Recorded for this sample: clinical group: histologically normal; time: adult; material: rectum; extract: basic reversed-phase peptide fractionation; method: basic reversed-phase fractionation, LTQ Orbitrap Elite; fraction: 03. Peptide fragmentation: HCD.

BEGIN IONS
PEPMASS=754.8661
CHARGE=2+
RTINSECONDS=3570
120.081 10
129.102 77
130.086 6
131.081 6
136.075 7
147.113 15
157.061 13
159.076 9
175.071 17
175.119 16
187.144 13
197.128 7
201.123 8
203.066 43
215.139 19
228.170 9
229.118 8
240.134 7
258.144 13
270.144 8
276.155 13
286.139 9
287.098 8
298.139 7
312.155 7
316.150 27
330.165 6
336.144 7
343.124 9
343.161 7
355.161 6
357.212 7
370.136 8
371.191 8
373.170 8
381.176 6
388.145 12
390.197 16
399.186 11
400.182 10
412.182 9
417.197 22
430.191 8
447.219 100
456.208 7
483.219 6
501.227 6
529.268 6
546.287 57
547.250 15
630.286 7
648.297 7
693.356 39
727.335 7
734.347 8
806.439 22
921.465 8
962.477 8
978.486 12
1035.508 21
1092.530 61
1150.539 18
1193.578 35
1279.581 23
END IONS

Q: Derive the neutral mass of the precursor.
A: The m/z less the proton mass (1.00728), all multiplied by 2, is 1507.718 Da.

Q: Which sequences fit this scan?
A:
- SDLTGGGDLFVGNEK: 99%

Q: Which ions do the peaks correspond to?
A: 120.08 (imm(F)), 129.10 (y1-H2O), 130.09 (y1-NH3), 131.08 (internal TG-CO), 147.11 (y1), 159.08 (internal TG), 175.07 (a2), 187.14 (internal LT-CO), 197.13 (internal LT-H2O), 201.12 (internal DL-CO), 203.07 (b2), 215.14 (internal LT), 229.12 (internal DL), 258.14 (y2-H2O), 276.16 (y2), 286.14 (internal GDL), 287.10 (internal GGGD), 298.14 (b3-H2O), 312.16 (internal DLT-H2O), 316.15 (b3), 330.17 (internal DLT), 343.16 (internal GGDL), 373.17 (y3-NH3), 390.20 (y3), 399.19 (b4-H2O), 400.18 (internal VGNE), 417.20 (b4), 430.19 (y4-NH3), 447.22 (y4), 456.21 (b5-H2O), 546.29 (y5), 693.36 (y6), 806.44 (y7), 921.47 (y8), 978.49 (y9), 1035.51 (y10), 1092.53 (y11), 1193.58 (y12)

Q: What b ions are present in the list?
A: b2, b3 and b4.

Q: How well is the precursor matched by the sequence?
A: From the calculated m/z, 754.8650, an error of +1.5 ppm follows.

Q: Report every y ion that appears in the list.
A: y1, y2, y3, y4, y5, y6, y7, y8, y9, y10, y11 and y12.

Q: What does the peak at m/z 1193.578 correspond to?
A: The annotation at m/z 1193.578 is y12, which stands for the last 12 residues (TGGGDLFVGNEK), charge 1+.